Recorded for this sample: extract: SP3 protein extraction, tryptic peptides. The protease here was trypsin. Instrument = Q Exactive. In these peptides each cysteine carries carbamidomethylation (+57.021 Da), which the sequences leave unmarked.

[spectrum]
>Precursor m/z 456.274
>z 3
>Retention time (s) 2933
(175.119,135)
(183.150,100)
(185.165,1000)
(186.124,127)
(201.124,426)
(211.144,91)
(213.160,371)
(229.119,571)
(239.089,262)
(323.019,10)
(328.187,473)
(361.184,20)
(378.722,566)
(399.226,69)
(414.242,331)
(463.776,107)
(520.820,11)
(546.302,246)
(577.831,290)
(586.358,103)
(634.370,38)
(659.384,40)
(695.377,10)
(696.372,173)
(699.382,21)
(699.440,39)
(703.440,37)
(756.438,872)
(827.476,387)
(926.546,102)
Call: VIDLVAPIGKGQ[Deamidated]R [firm]
Modifications: deamidation on Q12
Annotated peaks: y(1) (175.119), y(3) (361.184), y(5) (546.302), y(6) (659.384), y(7) (756.438), y(7)^2 (378.722), y(8) (827.476), y(8)^2 (414.242), y(9) (926.546), y(9)^2 (463.776), y(11)^2 (577.831), y(12)^2 (634.370), b(2) (213.160), b(3) (328.187), a(2) (185.165), int. PI-CO (183.150), int. GK (186.124), int. ID-CO (201.124), int. PI (211.144), int. ID (229.119), int. DLVA (399.226)